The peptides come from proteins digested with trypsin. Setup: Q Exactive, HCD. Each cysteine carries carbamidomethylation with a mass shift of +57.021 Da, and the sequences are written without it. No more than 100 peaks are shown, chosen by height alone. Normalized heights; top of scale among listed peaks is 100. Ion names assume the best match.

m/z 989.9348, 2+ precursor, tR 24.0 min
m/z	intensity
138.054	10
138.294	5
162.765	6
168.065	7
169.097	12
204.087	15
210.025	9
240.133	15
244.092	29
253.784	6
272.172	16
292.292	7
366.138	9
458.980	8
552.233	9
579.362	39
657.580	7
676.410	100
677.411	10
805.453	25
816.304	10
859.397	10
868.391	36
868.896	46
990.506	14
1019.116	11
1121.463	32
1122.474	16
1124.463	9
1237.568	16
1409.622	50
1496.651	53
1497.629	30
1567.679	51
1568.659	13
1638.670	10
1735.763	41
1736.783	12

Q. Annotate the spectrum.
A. 272.172 -> y2 +PR; 579.362 -> y5 +PPL; 676.410 -> y6 +P; 805.453 -> y7 +E; 1237.568 -> y11; 1409.622 -> y13 +GD; 1496.651 -> y14 +S; 1567.679 -> y15 +A; 1735.763 -> y17 +PA; 868.391 -> y17^2; 244.092 -> b2 +DQ; 859.397 -> y17-H2O^2; 552.233 -> b6-H2O; 169.097 -> PA internal; 240.133 -> PAA internal; 677.411 -> y6 13C; 868.896 -> y17^2 13C

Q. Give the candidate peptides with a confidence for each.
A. DQPAASGDSDDDEPPPLPR
Assignment confidence: 0.99

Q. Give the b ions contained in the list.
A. b2.

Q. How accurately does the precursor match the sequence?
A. Calculated m/z: 989.9349; error: -0.1 ppm.

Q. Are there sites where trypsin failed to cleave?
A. It has none.